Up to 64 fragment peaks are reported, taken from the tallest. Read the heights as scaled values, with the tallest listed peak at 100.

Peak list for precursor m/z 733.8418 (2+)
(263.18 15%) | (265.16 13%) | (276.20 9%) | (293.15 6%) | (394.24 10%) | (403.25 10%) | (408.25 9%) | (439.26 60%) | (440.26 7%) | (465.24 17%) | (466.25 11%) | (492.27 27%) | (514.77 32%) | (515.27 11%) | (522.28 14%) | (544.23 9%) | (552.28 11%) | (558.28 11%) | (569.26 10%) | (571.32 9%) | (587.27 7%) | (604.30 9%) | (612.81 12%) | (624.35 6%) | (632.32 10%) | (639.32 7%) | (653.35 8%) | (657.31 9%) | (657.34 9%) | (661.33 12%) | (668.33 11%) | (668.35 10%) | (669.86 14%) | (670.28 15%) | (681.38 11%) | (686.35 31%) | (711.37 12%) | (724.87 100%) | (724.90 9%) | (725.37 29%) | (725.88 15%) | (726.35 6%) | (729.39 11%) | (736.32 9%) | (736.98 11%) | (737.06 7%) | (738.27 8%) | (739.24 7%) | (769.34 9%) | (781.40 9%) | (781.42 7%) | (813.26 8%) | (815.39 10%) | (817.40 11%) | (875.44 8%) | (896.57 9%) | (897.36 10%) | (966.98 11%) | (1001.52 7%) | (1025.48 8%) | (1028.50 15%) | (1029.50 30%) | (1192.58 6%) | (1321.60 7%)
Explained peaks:
y2: 276.20
y3: 439.26
y6: 781.40
y7: 896.57
y8: 1025.48
b5: 571.32
b6: 686.35
b7: 815.39
b9: 1028.50
b9^2: 514.77
b6-H2O: 668.33
prec-H2O^2: 724.87
y3+i: 440.26
Call: EVGREDENVYEK
Probability: 99%
Modified residues: none
Elemental formula: C61H95N17O25
Theoretical neutral mass: 1465.6685 Da
Bonds covered: 6 of 11
Protein match: Phospholipase D1 (SPO14, P36126)
Protein positions: 1253-1264
Organism: Saccharomyces cerevisiae

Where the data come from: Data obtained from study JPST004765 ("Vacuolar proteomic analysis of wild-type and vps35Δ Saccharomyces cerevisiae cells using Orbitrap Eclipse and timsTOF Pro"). The sample comes from Saccharomyces cerevisiae. Sample details: strain: BY4741; material: isolated vacuoles; genotype: vps35 deletion; time: stationary phase. Enzymatic digestion was performed using trypsin. Low-resolution MS/MS; allow 0.5 m/z on fragment masses.